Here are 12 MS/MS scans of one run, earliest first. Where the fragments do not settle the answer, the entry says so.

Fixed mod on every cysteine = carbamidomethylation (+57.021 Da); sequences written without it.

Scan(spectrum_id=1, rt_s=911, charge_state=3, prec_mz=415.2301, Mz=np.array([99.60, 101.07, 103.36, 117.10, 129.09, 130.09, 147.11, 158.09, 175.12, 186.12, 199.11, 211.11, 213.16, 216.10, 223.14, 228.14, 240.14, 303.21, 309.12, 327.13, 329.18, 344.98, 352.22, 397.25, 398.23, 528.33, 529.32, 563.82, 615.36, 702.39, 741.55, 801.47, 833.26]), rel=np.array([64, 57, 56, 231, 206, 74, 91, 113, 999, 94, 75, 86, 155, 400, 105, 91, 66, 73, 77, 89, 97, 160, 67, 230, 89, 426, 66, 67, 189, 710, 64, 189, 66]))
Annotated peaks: y1 (175.12); y2 (303.21); y4 (528.33); y5 (615.36); y6 (702.39); y7 (801.47); b2 (228.14); b3 (329.18); y1-NH3 (158.09); b2-NH3 (211.11); int TN (216.10); imm. Q (101.07)
Rank 1: VQTNVSSPQKR
Assignment confidence: very strong, 99%
Also possible: none close
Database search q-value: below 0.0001
Residues the ladder does not order: V1-Q2, P8-Q9

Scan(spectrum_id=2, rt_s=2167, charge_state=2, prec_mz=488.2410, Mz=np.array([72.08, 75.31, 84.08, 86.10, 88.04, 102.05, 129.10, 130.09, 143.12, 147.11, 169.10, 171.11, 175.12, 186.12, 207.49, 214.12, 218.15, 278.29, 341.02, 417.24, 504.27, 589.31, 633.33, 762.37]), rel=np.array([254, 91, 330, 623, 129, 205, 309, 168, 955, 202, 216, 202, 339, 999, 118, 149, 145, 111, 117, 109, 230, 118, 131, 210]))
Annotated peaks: y1 (175.12); y3 (417.24); y4 (504.27); y5 (633.33); y6 (762.37); b2 (214.12); a2 (186.12); imm. V (72.08); imm. L/I (86.10); imm. E (102.05)
Rank 1: NVEESLER
Assignment confidence: very strong, 99%
Also possible: none close
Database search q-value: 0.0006
Residues the ladder does not order: N1-V2, L6-E7

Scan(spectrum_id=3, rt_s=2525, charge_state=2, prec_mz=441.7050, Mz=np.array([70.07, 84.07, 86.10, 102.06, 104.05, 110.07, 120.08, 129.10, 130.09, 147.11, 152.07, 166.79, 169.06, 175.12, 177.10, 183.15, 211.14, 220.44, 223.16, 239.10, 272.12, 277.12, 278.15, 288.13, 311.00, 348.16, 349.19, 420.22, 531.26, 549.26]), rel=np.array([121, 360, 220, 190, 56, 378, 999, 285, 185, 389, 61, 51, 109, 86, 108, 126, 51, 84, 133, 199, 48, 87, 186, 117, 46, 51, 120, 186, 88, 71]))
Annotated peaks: y1 (147.11); y2 (278.15); y3 (349.19); y4 (420.22); y5 (549.26); y1-H2O (129.10); y1-NH3 (130.09); y5-H2O (531.26); b2-H2O (169.06); a1 (102.06); int EAA (272.12); int FE (277.12); int FEA (348.16); imm. M (104.05); imm. F (120.08)
Rank 1: EGFEAAMK
Assignment confidence: very strong, 99%
Also possible: none close
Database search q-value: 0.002
Residues the ladder does not order: E1-F3

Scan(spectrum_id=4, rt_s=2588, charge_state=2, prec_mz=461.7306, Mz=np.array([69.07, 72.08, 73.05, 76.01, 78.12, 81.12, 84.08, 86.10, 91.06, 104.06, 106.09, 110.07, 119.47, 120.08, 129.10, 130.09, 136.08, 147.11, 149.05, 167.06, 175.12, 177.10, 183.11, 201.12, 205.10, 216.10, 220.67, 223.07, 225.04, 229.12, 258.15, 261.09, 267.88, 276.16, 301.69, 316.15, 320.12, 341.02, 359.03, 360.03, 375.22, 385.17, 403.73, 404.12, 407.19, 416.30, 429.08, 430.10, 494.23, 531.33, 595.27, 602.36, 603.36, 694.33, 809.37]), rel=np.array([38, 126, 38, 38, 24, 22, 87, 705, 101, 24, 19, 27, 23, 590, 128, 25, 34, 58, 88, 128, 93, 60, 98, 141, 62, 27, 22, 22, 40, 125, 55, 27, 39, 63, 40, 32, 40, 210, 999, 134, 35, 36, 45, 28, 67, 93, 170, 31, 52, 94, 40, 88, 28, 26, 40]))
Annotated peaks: y1 (147.11); y2 (276.16); y3 (407.19); y4 (494.23); y5 (595.27); y7 (809.37); b2 (229.12); y1-H2O (129.10); y1-NH3 (130.09); y2-H2O (258.15); a2 (201.12); imm. V (72.08); imm. K-NH3 (84.08); imm. L/I (86.10); imm. M (104.06)
Rank 1: IDVTSMEK
Assignment confidence: very strong, 99%
Also possible: none close
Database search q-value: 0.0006
Residues the ladder does not order: none
Likely interfering peptide: DGFADKLR (2+, m/z 461.24): y1 (175.12); b3 (320.12); y3 (416.30); y4 (531.33); y5 (602.36)

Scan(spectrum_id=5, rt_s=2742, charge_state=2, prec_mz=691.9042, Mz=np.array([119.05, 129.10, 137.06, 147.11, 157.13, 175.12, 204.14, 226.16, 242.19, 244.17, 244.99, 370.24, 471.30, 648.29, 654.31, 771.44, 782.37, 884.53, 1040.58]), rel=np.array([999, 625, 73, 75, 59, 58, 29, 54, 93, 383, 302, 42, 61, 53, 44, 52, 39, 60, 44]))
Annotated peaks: y1 (147.11); y2 (244.17); y5 (471.30); y8 (771.44); y9 (884.53); b2 (242.19); b3 (370.24); b10 (1040.58); y1-H2O (129.10); y2-H2O (226.16)
Rank 1: LKQELSNVGAVPK
Assignment confidence: very strong, 99%
Also possible: none close
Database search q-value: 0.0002
Residues the ladder does not order: L1-K2, S6-V8, G9-A10

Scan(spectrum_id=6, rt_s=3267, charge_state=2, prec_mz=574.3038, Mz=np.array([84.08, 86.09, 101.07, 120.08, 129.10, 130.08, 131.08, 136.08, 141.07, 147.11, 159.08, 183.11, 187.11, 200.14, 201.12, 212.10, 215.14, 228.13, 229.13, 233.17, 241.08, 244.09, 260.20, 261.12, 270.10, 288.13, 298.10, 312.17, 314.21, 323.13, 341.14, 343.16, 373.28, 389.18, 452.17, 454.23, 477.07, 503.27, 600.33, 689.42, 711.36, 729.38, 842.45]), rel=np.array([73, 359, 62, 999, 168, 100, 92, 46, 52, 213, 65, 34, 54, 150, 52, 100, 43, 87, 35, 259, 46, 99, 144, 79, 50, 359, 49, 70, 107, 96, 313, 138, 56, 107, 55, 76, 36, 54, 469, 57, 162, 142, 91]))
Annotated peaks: y1 (147.11); y2 (260.20); y4 (503.27); y5 (600.33); y6 (729.38); y7 (842.45); b2 (159.08); y1-H2O (129.10); y1-NH3 (130.08); y6-H2O (711.36); b2-H2O (141.07); b3-H2O (288.13); a2 (131.08); int PN (212.10); int NE (244.09); int EPN-H2O (323.13); int EPN (341.14); int IEPN (454.23); imm. K-NH3 (84.08); imm. F (120.08)
Rank 1: GTFIEPNEIK
Assignment confidence: very strong, 99%
Also possible: none close
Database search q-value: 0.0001
Residues the ladder does not order: G1-T2, N7-E8

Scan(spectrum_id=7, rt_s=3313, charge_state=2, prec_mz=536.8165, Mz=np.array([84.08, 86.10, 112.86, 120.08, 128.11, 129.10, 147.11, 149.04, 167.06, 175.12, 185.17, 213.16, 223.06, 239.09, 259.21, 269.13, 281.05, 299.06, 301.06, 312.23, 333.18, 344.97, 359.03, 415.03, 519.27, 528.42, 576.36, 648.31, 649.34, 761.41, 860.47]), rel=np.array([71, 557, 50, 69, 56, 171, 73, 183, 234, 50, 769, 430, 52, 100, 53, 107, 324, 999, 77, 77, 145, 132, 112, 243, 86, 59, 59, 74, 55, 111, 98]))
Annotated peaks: y1 (147.11); y3 (333.18); y5 (519.27); y6 (648.31); y7 (761.41); y8 (860.47); b2 (213.16); b3 (312.23); y1-H2O (129.10); a2 (185.17); imm. K-NH3 (84.08); imm. L/I (86.10)
Rank 1: VIVLESVADK
Assignment confidence: moderate, 80%
Also possible: VLVLESVADK, very weak, 15%
Leucine and isoleucine cannot be told apart here.

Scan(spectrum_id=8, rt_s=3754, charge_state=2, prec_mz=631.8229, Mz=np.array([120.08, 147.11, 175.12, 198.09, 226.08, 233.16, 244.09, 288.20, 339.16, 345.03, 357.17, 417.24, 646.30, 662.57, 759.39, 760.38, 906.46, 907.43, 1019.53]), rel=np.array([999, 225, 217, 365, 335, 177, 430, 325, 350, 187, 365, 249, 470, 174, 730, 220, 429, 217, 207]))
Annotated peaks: y1 (175.12); y2 (288.20); y3 (417.24); y5 (646.30); y6 (759.39); y7 (906.46); y8 (1019.53); b2 (244.09); b3 (357.17); b2-H2O (226.08); b3-H2O (339.16); imm. F (120.08)
Rank 1: QDLFINDEIR
Assignment confidence: very strong, 99%
Also possible: none close
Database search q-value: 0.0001
Residues the ladder does not order: Q1-D2, N6-D7

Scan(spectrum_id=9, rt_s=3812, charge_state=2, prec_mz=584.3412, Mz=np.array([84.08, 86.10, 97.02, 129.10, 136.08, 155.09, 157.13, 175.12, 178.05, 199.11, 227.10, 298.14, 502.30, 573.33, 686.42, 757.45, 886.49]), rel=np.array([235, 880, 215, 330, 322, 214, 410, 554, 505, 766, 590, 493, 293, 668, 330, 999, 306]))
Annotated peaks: y1 (175.12); y4 (502.30); y5 (573.33); y6 (686.42); y7 (757.45); y8 (886.49); a2 (157.13); imm. L/I (86.10)
Rank 1: IAPEALAVIDR
Assignment confidence: very strong, 99%
Also possible: none close
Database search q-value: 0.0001
Residues the ladder does not order: I1-P3, V8-D10

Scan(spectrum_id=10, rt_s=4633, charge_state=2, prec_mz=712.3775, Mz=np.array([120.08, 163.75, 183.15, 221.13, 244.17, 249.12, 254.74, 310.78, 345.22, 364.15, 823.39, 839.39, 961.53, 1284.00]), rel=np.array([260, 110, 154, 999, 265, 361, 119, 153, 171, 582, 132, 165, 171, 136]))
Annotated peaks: y2 (244.17); y3 (345.22); y9 (961.53); b2 (249.12); b3 (364.15); a2 (221.13); imm. F (120.08)
Rank 1: TFDVAEVGIFTPK
Assignment confidence: strong, 90%
Also possible: none close
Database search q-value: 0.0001
Residues the ladder does not order: T1-F2, A5-F10, P12-K13

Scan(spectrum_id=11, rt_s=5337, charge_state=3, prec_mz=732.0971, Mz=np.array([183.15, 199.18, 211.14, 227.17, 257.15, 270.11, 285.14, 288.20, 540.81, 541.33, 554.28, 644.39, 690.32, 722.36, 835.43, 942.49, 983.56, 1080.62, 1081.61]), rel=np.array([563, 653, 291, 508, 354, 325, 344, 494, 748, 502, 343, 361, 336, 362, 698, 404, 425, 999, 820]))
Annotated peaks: y6 (644.39); y9 (983.56); y10 (1080.62); y10²⁺ (540.81); b2 (227.17); a2 (199.18)
Rank 1: LIFATGSTPILPPIEGVEIVK
Assignment confidence: weak, 60%
Also possible: none close

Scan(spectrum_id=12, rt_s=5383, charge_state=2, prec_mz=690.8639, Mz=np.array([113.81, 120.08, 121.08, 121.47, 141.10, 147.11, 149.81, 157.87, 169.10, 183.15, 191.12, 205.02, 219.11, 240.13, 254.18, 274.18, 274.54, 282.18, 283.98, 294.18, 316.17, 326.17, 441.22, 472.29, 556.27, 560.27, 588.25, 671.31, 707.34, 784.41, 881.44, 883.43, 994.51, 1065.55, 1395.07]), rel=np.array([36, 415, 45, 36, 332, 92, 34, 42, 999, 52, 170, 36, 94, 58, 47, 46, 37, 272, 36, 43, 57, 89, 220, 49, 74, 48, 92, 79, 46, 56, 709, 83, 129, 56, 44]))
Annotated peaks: y1 (147.11); y2 (294.18); y4 (556.27); y5 (671.31); y7 (881.44); y7²⁺ (441.22); y8 (994.51); y9 (1065.55); b2 (219.11); b3 (316.17); a2 (191.12); int AP-CO (141.10); int AP (169.10); int PAL (282.18); int PLD (326.17); imm. F (120.08); imm. F 13C (121.08)
Rank 1: FAPALPLDDFFK
Assignment confidence: very strong, 99%
Also possible: none close
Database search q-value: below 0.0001
Residues the ladder does not order: F1-A2, P6-L7, D9-F10

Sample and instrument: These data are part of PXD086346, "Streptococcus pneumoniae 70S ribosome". The sample was sourced from Streptococcus pneumoniae TIGR4. The study checks for ribosomal protein bL27 and its N-terminal processing in purified 70S ribosomes of Streptococcus pneumoniae. Ribosomes from wild-type TIGR4 are compared with those from a TIGR4 mutant lacking the Prp protease, one run each. Recorded for this sample: strain: TIGR4; material: purified 70S ribosome; extract: in-gel trypsin digest, three gel slices. The digesting enzyme was trypsin. These spectra were measured on Q Exactive HF.